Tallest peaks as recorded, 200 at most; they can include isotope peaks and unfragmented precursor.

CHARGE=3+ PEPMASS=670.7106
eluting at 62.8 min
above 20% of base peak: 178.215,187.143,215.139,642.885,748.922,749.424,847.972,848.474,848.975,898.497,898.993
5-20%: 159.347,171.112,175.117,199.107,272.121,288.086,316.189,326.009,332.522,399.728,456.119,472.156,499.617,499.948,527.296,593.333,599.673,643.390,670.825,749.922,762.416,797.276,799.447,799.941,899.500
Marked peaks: 171.11 is internal TP-CO, 175.12 is y1, 187.14 is a2, 199.11 is internal TP, 215.14 is b2, 316.19 is b3, 593.33 is b6-H2O, 642.89 is y10 2+, 643.39 is y10 2+ iso1, 748.92 is y12 2+, 749.42 is y12 2+ iso1, 749.92 is y12 2+ iso2, 799.45 is y13 2+, 847.97 is y14 2+, 848.47 is y14 2+ iso1, 848.98 is y14 2+ iso2, 898.50 is y15 2+, 898.99 is y15 2+ iso1, 899.50 is y15 2+ iso2
Peptide matches:
  TLTPTPDGK[GG]TMLRPVLR (0.90)
PTMs: a diglycine remnant of ubiquitin on K9
Elemental formula: C87H152N26O26S
Precursor error: +0.4 ppm
Matched intensity: 72%
Species: Homo sapiens
Residues the ladder does not order: T1-L2, P6-D7, G8-L16

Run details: Sample: Homo sapiens. Sample details: strain: HEK293T; material: cells; genotype: mysterin RZ finger mutant (H4509A) overexpression; extract: K-ε-GG ubiquitin remnant peptide enrichment. Protease: trypsin. Precursors were fragmented using HCD; instrument: Orbitrap Fusion Lumos.